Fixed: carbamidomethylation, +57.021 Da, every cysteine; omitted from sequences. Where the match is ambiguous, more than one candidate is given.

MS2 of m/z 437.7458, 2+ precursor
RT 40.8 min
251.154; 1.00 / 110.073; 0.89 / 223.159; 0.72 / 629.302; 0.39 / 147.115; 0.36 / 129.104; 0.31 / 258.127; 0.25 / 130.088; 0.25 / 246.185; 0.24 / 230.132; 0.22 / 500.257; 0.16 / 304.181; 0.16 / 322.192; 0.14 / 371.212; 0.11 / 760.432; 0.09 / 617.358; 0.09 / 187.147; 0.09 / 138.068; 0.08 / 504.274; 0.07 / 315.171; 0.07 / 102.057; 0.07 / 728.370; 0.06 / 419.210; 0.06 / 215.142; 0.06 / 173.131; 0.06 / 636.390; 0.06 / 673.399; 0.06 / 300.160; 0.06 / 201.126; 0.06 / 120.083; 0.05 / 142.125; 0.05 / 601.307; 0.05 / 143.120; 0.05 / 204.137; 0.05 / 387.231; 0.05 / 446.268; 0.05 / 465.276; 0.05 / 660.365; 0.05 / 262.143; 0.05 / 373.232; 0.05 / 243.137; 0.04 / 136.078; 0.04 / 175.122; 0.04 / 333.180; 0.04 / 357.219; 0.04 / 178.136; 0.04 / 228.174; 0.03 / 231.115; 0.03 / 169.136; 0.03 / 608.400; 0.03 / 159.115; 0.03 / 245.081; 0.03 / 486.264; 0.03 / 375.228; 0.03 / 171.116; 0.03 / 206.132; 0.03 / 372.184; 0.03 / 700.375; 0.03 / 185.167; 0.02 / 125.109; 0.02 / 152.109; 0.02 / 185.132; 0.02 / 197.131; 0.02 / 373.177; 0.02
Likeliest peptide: ALWEEVK, 98%
Modifications: none | Calculated mass: 873.4596 Da | Bond coverage: 5 of 6 | From protein: Phosphate ABC transporter (ATP-binding protein) (pstB, A0A1D2KWM7) | Measured neutral mass: 873.477 Da | Termini: one end was not made by the enzyme | Order not shown by the fragments: A1-L2
Peak labels:
imm(E) 102.057
y1-H2O 129.104
y1-NH3 130.088
y1 147.115
b2 185.132
y2-H2O 228.174
y2 246.185
y3-H2O 357.219
b3 371.212
y3 375.228
y4-H2O 486.264
b4 500.257
y4 504.274
a5 601.307
b5 629.302
a6 700.375
b6 728.370

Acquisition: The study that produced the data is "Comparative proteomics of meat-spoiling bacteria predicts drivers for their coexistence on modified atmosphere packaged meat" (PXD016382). The sample: material: bacterial cells; medium: meat simulation medium; time: exponential growth phase. The digestion used trypsin. The fragmentation method was HCD, and the measurements were made on Q Exactive HF-X.